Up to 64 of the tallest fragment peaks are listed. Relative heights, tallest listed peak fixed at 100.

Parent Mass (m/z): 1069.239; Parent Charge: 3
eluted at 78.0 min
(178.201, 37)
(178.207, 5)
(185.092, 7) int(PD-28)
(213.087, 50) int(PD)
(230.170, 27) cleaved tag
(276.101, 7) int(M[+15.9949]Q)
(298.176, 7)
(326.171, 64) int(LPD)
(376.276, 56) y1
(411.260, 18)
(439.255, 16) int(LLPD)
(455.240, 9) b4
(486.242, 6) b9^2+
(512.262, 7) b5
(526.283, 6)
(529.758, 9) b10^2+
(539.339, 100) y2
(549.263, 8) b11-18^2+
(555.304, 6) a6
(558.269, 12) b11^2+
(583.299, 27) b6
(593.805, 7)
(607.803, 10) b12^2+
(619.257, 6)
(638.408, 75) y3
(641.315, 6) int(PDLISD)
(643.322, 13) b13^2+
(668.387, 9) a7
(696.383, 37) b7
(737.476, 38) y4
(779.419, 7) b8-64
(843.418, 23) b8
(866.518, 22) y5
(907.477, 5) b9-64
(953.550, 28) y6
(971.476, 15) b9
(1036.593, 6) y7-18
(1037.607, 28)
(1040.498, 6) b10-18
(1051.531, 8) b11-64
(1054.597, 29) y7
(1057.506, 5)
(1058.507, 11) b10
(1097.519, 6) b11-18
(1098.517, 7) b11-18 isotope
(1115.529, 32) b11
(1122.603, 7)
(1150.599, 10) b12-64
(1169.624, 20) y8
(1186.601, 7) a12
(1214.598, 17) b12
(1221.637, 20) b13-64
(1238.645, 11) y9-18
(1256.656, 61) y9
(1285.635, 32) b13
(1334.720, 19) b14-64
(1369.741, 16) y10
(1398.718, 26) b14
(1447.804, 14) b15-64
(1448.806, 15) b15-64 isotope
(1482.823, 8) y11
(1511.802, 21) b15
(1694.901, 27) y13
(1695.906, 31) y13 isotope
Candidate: GLFHGAIM[+15.9949]QSGVALLPDLISDTSEVVYK[+229.1629]
Reliability: 99%
Modifications: oxidation on M8 and a TMT 6/10/11-plex tag on K28
Elemental formula: C142[13C]4H234N33[15N]O44S
Theoretical neutral mass: 3204.6943 Da
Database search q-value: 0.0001
Taxon: Mus musculus
Order not fixed by the main ion series: G1-H4, P16-D17

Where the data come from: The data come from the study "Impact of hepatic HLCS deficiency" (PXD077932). Sample origin: Mus musculus. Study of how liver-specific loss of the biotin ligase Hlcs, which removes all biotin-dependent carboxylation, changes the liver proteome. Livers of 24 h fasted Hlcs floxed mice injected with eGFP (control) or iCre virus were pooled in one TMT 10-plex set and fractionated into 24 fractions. Sample details: run type: fraction series; material: liver; genotype: Hlcs floxed; time: 24 h fasted; tmt mix: eGFP-injected control and iCre-injected Hlcs liver knockout; fraction: 6. Digested with trypsin. Instrument: Orbitrap Fusion Lumos; fragmentation: HCD.